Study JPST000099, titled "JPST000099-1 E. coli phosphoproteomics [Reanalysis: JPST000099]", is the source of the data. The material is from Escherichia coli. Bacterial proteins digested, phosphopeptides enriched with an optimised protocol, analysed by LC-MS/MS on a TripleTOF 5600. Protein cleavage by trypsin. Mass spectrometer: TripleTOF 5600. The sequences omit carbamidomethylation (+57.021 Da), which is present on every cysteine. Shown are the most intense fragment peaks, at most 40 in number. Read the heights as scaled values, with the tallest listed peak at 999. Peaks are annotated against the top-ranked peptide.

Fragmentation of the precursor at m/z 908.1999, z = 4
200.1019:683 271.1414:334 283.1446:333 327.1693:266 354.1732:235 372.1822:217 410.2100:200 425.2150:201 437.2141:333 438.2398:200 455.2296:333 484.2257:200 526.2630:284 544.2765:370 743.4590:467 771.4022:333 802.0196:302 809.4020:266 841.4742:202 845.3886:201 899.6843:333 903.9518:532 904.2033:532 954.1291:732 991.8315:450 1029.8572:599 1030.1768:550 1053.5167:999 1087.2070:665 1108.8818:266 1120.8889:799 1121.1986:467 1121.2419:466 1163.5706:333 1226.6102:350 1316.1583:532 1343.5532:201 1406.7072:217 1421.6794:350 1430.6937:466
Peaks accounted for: y6 743.4590 | b3 +AAG 200.1019 | b4 +A 271.1414 | b5 +T 372.1822 | b7 +TA 544.2765 | b9 +NI 771.4022 | y11-17 1226.6102 | y26-17^2+ 1421.6794 | b5-18 354.1732 | b6-18 455.2296 | b7-18 526.2630 | b12-18 1053.5167 | precursor-17^4+ 903.9518 | precursor-17^4+ iso1 904.2033
Top hit: AAGATTANITQAIEQMRGGESVNDQGAEDQRQALK, probability 0.60
Precursor neutral mass: 3628.770 Da